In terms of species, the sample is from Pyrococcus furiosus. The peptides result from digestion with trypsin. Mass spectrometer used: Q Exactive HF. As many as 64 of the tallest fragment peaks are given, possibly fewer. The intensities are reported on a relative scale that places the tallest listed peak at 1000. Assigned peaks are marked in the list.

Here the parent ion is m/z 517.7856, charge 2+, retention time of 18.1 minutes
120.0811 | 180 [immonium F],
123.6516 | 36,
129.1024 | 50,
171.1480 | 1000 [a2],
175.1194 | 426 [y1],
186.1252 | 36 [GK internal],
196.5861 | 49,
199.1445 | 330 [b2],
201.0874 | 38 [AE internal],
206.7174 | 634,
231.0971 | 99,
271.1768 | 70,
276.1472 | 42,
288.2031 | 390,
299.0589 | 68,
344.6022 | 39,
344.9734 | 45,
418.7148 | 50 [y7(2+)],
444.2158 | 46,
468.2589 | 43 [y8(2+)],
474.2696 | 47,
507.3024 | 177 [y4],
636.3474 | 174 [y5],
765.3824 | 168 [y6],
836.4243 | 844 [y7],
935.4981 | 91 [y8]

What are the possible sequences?
VVAEEFGKR
Probability correct: 99%

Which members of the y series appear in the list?
y1, y4, y5, y6, y7 and y8.

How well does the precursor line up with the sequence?
The mass error is +1.0 ppm, as the calculated m/z is 517.7851.

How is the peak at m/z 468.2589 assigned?
The ion at m/z 468.2589 is y8(2+), corresponding to the last 8 residues (VAEEFGKR), charge 2+.